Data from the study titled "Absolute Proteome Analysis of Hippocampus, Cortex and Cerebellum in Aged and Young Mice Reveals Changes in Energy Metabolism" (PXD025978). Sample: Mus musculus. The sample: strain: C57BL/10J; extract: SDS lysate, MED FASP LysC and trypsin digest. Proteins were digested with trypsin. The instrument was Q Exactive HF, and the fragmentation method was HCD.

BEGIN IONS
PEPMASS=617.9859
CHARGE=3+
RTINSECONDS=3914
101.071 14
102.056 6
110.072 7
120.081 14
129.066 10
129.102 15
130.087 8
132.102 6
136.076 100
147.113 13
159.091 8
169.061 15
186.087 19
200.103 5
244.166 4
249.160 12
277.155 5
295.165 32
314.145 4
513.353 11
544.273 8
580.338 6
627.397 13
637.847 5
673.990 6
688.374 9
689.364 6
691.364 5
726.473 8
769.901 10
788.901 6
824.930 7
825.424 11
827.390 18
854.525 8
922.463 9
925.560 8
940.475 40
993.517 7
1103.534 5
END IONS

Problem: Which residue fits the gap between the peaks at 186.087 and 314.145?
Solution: The distance between the peaks is 128.058, which fits the residue mass of glutamine (Q), 128.059.

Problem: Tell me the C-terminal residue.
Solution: Lysine, K.

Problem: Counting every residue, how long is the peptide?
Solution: Residue count: 16.

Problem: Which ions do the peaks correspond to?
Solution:
y1 +K: 147.113
y4 +PLR: 513.353
y5 +N: 627.397
y6 +V: 726.473
y7 +Q: 854.525
y8 +A: 925.560
y10²⁺ +SF: 580.338
y11²⁺ +D: 637.847
y12²⁺ +T: 688.374
y13²⁺ +Y: 769.901
b2 +GQ: 186.087
b3 +Q: 314.145
y1-H2O: 129.102
y1-NH3: 130.087
y14-H2O²⁺: 824.930
y14-NH3²⁺: 825.424
b2-NH3: 169.061
int AQ: 200.103
immonium Q: 101.071
immonium F: 120.081
immonium Y: 136.076

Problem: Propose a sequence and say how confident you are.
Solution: GQQYTDSFAQVNPLRK, high, 99%

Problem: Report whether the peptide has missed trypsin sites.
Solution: After R15; 1 in total.

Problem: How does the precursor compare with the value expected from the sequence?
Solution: By calculation the m/z is 617.9831, which means an error of +4.5 ppm.

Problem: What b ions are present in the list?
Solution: b2 and b3.

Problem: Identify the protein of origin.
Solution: Glutathione S-transferase theta-3 (Gstt3, Q99L20), residues 38 to 53; it is shared, with other genes numbering 1.